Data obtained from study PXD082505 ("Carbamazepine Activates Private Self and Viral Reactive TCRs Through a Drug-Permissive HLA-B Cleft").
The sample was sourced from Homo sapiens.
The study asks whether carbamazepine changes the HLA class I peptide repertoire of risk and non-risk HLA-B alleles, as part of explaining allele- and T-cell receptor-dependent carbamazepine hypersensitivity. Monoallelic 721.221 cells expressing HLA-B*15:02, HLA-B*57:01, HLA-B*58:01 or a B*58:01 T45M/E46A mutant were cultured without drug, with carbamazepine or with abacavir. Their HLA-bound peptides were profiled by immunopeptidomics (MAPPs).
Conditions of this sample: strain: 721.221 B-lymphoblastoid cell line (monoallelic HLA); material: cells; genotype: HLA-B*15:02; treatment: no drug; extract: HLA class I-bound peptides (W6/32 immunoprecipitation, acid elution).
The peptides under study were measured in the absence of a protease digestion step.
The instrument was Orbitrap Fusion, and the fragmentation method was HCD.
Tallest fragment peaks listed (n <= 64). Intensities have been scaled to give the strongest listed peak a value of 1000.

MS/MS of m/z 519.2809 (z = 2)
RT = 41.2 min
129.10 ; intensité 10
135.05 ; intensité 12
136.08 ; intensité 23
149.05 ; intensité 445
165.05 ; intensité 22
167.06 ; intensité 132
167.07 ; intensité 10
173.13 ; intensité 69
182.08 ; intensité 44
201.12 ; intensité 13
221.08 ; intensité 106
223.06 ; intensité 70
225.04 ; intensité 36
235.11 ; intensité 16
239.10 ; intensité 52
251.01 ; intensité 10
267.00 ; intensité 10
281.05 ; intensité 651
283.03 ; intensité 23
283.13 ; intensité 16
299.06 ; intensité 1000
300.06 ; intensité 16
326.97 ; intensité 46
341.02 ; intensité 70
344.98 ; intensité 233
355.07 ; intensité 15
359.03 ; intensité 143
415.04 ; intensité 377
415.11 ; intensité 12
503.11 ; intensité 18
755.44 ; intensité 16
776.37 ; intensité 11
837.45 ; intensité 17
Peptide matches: {"SIEKPSITY": "fairly high"}
Formula: C47H76N10O16
Theoretical neutral mass: 1036.5441 Da
Precursor error: +3.1 ppm
Explained intensity: 5%
Backbone bonds with an ion: 3 of 8
Source protein: SUN domain-containing ossification factor (SUCO, Q9UBS9)
Protein positions: 786-794
Organism: Homo sapiens
Neutral mass: 1036.547 Da
Stretches of unproven order: S1-I2, E3-I7
Peak identities: 136.08 imm. Y, 173.13 a2, 182.08 y1, 201.12 b2, 283.13 y2, 755.44 b7, 837.45 y7